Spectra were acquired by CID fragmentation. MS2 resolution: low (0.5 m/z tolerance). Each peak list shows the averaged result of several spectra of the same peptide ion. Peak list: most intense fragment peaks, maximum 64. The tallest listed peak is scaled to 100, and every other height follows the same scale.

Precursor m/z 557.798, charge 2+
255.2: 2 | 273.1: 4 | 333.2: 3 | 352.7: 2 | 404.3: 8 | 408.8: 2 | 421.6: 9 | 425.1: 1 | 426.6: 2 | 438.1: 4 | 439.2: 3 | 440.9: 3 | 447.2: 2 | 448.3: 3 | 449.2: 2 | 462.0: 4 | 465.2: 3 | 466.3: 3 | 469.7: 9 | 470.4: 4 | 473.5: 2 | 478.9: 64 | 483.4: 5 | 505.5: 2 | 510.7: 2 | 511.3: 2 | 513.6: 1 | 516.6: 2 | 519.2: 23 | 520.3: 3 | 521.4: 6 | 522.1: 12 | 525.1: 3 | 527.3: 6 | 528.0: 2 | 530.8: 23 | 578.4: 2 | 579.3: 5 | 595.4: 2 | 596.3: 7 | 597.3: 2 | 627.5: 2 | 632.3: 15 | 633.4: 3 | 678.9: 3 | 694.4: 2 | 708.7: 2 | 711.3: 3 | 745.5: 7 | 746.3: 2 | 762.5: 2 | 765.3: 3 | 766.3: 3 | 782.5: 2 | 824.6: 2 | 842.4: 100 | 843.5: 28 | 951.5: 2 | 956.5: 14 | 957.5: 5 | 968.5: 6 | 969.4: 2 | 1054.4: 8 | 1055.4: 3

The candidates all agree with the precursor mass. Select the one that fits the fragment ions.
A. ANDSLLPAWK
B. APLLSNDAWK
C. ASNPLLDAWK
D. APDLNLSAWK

C. Matched fragment ions of the b and y series: 7 for A, 10 for B, 16 for C and 8 for D.

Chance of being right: 99%
Labelled peaks:
- 255.2: b3-18
- 273.1: b3
- 333.2: y2
- 404.3: y3
- 421.6: y7^2+
- 465.2: b5-18
- 466.3: b5-17
- 469.7: y8-18^2+
- 478.9: y8^2+
- 519.2: y4
- 520.3: y4 M+1
- 522.1: y9^2+
- 579.3: b6-17
- 596.3: b6
- 597.3: b6 M+1
- 632.3: y5
- 633.4: y5 M+1
- 694.4: b7-17
- 711.3: b7
- 745.5: y6
- 765.3: b8-17
- 842.4: y7
- 843.5: y7 M+1
- 956.5: y8
- 957.5: y8 M+1
- 968.5: b9
- 969.4: b9 M+1